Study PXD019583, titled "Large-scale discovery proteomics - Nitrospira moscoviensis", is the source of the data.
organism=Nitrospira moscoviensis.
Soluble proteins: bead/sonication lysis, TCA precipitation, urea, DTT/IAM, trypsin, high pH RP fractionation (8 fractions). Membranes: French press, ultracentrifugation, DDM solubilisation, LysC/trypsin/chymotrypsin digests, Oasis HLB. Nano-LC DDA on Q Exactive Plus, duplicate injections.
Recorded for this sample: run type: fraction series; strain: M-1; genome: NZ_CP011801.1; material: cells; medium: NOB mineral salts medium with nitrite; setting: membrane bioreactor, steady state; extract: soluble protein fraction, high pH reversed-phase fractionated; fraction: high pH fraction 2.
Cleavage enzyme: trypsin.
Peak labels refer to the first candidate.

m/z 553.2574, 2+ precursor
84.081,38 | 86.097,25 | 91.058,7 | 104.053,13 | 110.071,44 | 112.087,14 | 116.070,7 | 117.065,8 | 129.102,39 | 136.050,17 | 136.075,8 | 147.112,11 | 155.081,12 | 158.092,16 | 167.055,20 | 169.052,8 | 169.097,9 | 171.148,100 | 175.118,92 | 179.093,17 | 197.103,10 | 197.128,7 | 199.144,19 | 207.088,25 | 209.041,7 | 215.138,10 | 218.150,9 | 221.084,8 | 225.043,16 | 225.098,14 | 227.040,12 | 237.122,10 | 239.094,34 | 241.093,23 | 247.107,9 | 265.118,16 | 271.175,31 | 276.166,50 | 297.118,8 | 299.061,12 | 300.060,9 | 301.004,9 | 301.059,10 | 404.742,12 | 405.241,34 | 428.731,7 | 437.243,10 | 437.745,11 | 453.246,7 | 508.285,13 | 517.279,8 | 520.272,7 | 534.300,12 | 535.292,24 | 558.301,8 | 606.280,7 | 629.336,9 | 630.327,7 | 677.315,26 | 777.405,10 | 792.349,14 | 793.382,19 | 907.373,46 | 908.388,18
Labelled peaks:
  171.148 a2
  175.118 y1
  276.166 y2
  907.373 y8
  677.315 y6
  199.144 b2
  158.092 y1-NH3
  112.087 imm. R-NH3
  792.349 y7
  606.280 y5
Peptide call: VVDDANTDTR, probability 0.99
Elemental formula: C43H72N14O20; Error: -4.1 ppm; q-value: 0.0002; Species: Nitrospira moscoviensis; Precursor neutral mass: 1104.500 Da; Order not shown by the fragments: N6-D8